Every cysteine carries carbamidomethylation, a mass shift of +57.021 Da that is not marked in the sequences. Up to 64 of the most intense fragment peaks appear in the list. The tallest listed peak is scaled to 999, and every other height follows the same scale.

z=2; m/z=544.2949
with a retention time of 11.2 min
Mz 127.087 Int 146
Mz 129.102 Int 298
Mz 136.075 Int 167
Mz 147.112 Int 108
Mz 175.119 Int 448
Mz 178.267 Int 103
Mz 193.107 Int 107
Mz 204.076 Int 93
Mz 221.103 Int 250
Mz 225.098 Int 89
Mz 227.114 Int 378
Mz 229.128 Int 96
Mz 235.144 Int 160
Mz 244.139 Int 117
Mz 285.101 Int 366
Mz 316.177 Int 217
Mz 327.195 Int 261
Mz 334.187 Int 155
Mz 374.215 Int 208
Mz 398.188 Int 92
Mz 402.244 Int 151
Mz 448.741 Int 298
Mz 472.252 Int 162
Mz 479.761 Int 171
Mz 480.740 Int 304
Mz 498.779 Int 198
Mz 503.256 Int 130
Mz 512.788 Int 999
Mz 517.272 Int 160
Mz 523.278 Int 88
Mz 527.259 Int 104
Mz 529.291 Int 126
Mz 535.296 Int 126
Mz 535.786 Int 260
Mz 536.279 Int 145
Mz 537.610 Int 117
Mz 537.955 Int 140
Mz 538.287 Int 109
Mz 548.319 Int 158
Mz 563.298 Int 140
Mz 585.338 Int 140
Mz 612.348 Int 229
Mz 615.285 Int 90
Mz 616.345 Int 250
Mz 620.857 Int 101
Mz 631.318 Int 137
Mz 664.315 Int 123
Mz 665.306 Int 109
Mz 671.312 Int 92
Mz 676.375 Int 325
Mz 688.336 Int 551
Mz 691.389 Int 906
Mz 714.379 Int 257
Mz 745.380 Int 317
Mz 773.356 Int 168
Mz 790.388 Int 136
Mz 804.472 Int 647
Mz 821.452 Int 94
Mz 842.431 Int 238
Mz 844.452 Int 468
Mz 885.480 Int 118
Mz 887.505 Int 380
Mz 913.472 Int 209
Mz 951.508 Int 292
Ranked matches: {"SRVEIEQAR": "very high"}
Chemical formula: C44H78N16O16
Calculated mass: 1086.5782 Da
Error: -2.7 ppm
Matched intensity: 27%
Observed mass: 1086.575 Da
Residues the ladder does not order: S1-R2
Matched peaks:
  175.119 y(1)
  374.215 y(3)
  503.256 y(4)
  616.345 y(5)
  745.380 y(6)
  844.452 y(7)
  244.139 b(2)
  472.252 b(4)
  585.338 b(5)
  714.379 b(6)
  842.431 b(7)
  913.472 b(8)
  229.128 y(2)-NH3
  227.114 b(2)-NH3
  885.480 a(8)
  535.296 prec-H2O²⁺
  535.786 prec-NH3²⁺

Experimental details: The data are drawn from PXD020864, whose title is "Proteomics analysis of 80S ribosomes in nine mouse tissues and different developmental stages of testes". Species of origin: Mus musculus. Conditions of this sample: material: liver; time: adult; extract: 80S ribosome (monosome) proteins. The peptides come from proteins digested with trypsin. For these measurements the instrument was Orbitrap Fusion Lumos and fragmentation was done by HCD.